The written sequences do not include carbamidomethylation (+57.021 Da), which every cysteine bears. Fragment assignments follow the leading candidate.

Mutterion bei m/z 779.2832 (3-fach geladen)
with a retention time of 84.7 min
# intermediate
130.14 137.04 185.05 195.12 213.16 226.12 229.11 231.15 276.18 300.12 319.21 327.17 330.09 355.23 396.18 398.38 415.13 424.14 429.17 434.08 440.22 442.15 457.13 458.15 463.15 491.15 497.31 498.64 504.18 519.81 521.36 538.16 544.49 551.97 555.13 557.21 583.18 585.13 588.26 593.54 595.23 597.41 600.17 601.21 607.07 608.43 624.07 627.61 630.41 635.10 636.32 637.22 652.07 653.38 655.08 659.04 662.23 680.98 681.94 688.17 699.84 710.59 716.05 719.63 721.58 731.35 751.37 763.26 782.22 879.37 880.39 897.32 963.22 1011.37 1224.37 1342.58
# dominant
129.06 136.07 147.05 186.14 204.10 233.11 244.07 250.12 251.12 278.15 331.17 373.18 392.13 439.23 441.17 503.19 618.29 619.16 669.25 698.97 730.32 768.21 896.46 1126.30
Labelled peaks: {"147.05": "y1 +K", "204.10": "y2 +G", "319.21": "y3 +D", "434.08": "y4 +D", "601.21": "y5 +S[Phospho]", "716.05": "y6 +D", "1224.37": "y10", "278.15": "b2 +NY", "441.17": "b3 +Y", "669.25": "b5 +NN", "768.21": "b6 +V", "1342.58": "b11", "129.06": "y1-H2O", "186.14": "y2-H2O", "503.19": "y5-H3PO4", "583.18": "y5-H2O", "618.29": "y6-H3PO4", "1011.37": "y9-H3PO4", "424.14": "b3-NH3", "538.16": "b4-NH3", "250.12": "a2", "555.13": "b4 or y9²⁺", "879.37": "b7-H2O or y7", "136.07": "imm. Y", "504.18": "y5-H3PO4 isotope", "619.16": "y6-H3PO4 isotope"}
Peptide: NYYNNVETNDDDYDS[Phospho]DDGK
Certainty: probable, 95%
Modified residues: phosphorylation on S15 | Elemental formula: C92H127N24O46P | Theoretical neutral mass: 2334.8074 Da | Species: Saccharomyces cerevisiae

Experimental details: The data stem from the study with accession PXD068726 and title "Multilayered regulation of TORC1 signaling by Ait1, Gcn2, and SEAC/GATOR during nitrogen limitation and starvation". Species sampled: Saccharomyces cerevisiae. Cleaved with trypsin. The measurements were made on Orbitrap Fusion Lumos. MS2 resolution: low (0.5 m/z tolerance).